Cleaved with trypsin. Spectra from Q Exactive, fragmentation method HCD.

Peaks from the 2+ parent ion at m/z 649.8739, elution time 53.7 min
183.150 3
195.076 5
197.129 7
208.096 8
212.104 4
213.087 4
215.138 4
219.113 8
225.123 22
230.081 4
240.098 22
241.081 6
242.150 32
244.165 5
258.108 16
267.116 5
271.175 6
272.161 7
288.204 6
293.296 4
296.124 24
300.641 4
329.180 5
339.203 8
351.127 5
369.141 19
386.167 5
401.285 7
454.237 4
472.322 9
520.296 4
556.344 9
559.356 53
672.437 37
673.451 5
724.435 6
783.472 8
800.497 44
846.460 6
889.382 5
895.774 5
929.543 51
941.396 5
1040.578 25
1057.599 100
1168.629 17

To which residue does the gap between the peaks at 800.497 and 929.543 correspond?
gap=129.046; residue=glutamate (E); residue mass=129.043

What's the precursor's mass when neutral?
A neutral mass of 1297.733 Da follows from (m/z − 1.00728) × 2.

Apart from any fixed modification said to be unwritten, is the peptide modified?
No, there is none to report.

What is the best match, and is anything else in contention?
LQQEQLSALLR
Assignment confidence: very high, 99%

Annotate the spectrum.
y9 at 1057.599 | y5 at 559.356 | y8 at 929.543 | y7 at 800.497 | y6 at 672.437 | b2 at 242.150 | y9-NH3 at 1040.578 | internal QE-H2O at 240.098 | b2-NH3 at 225.123 | y10-NH3 at 1168.629 | internal QE at 258.108 | y4 at 472.322 | y7-NH3 at 783.472 | y3 at 401.285 | internal LSA at 272.161 | y2 at 288.204 | y2-NH3 at 271.175 | internal QQE at 386.167 | internal QLS at 329.180 | y9-H2O^2 at 520.296

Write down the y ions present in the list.
y2, y3, y4, y5, y6, y7, y8 and y9.